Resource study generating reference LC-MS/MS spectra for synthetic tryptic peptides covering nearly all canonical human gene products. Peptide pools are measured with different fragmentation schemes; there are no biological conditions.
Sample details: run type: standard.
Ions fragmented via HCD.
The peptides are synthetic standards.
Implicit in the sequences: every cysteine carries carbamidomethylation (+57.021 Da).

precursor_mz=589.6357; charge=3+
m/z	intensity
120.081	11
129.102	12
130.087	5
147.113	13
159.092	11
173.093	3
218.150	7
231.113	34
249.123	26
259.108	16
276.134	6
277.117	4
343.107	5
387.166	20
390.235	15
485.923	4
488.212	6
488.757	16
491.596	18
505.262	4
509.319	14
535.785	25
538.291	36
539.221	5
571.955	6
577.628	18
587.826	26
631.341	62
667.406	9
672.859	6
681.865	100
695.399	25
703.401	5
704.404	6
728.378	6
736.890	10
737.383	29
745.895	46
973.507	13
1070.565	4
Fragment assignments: {"y1": 147.113, "y2": 218.150, "y4": 390.235, "y5": 505.262, "y9 2+": 488.757, "y10 2+": 538.291, "y11 2+": 587.826, "y12 2+": 631.341, "y13 2+": 681.865, "y14 2+": 745.895, "b2": 277.117, "y1-H2O": 129.102, "y1-NH3": 130.087, "y13-H2O 2+": 672.859, "y14-H2O 2+": 736.890, "y14-NH3 2+": 737.383, "b2-H2O": 259.108, "b3-H2O": 387.166, "b4-H2O": 488.212, "a2": 249.123, "int. TA": 173.093, "int. FQ": 276.134, "Imm-F": 120.081}
Putative peptide: EFQTSVVSRDIDTAAK
P(correct): 0.99
Mods: none
Elemental formula: C75H123N21O28
Monoisotopic mass: 1765.8846 Da
Share of listed intensity explained: 70%
Precursor neutral mass: 1765.885 Da
Residues whose order the peaks leave open: E1-F2, S8-I11, T13-A14